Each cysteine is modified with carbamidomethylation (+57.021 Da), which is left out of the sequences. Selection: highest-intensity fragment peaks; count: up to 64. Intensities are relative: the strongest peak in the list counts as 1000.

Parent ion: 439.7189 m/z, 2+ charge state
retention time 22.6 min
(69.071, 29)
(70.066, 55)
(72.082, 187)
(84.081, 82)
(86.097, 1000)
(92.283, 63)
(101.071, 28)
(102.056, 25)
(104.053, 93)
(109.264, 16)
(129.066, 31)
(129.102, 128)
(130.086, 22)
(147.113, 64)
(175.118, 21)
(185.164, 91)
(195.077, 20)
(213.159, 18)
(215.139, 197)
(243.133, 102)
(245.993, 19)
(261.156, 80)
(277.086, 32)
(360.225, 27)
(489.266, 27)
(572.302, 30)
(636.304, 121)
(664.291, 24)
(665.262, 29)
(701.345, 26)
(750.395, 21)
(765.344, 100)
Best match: IEM[Oxidation]EVNK, probability 0.99
Modifications: oxidation on M3 | Molecular formula: C36H63N9O14S | Share of listed intensity explained: 83% | Bonds covered: 6 of 6 | Neutral mass: 877.423 Da | Residues whose order the peaks leave open: none
What each peak is: 86.097 (immonium L/I), 215.139 (a2), 72.082 (immonium V), 129.102 (y1-H2O), 636.304 (y5), 243.133 (b2), 765.344 (y6), 104.053 (immonium M), 84.081 (immonium K-NH3), 261.156 (y2), 147.113 (y1), 277.086 (internal EM[Oxidation]), 572.302 (y5-CH4SO), 489.266 (y4), 360.225 (y3), 701.345 (y6-CH4SO), 102.056 (immonium E), 130.086 (y1-NH3)

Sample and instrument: The sample: organism: Thalassiosira pseudonana; strain: CCMP1335; material: whole cells; treatment: zinc added (no cobalt); time: log phase; medium: EDTA-buffered trace metal seawater medium. The digestion used trypsin. Run on Q Exactive.